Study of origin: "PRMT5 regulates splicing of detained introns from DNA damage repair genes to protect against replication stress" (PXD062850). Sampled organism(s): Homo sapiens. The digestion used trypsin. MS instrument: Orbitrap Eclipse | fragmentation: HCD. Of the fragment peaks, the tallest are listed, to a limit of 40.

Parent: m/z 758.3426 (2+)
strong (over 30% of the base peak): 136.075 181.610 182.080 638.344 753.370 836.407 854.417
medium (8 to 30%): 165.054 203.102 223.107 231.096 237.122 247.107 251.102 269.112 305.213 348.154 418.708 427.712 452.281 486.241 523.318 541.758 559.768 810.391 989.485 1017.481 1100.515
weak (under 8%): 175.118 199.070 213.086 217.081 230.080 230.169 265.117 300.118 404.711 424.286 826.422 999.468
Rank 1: [+304.2071]-FADDTYTESY (secure)
Molecular formula: C62[13C]7H95N11[15N]2O25
Calculated mass: 1514.6738 Da
Error: -2.1 ppm
Bond coverage: 8 of 9
Measured neutral mass: 1514.671 Da
Specificity: one end was not made by the enzyme
Peak assignments: 136.075 = immonium Y; 182.080 = y1; 199.070 = internal-DT-18; 203.102 = internal-TE-28; 213.086 = internal-TE-18; 217.081 = internal-DT; 231.096 = internal-TE; 237.122 = internal-TY-28; 247.107 = internal-TY-18; 251.102 = y2-18; 265.117 = internal-TY; 269.112 = y2; 305.213 = tag ion; 424.286 = a1; 452.281 = b1; 523.318 = b2; 638.344 = b3; 753.370 = b4; 826.422 = a5; 836.407 = b5-18; 854.417 = b5; 989.485 = a6; 999.468 = b6-18; 1017.481 = b6; 1100.515 = b7-18